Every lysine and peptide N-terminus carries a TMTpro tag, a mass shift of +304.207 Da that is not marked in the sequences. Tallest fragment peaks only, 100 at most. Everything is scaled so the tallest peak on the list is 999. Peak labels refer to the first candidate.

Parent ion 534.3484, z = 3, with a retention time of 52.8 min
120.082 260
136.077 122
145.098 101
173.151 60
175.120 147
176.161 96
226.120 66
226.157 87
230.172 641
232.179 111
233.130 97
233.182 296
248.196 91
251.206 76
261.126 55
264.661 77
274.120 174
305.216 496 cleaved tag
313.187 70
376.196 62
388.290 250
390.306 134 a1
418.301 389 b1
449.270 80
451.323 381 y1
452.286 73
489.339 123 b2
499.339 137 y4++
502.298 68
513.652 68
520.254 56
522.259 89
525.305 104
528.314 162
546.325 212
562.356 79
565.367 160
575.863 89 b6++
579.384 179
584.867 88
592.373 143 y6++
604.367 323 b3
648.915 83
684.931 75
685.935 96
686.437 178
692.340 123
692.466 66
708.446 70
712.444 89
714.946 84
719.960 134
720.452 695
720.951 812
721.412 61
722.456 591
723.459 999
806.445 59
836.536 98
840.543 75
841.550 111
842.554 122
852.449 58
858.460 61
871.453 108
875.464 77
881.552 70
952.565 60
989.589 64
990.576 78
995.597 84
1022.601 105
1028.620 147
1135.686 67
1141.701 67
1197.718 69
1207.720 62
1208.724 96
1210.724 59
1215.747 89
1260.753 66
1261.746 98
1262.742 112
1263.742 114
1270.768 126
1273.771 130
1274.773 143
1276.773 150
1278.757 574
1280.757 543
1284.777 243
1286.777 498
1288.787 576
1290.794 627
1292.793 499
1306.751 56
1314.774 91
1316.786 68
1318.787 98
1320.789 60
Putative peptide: IADGGKK
ID confidence: 75%
Also possible: other (25%)

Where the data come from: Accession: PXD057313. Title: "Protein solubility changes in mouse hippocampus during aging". Sample source (organism): Mus musculus. Digested with trypsin. Instrument and fragmentation method: Orbitrap Exploris 480, HCD.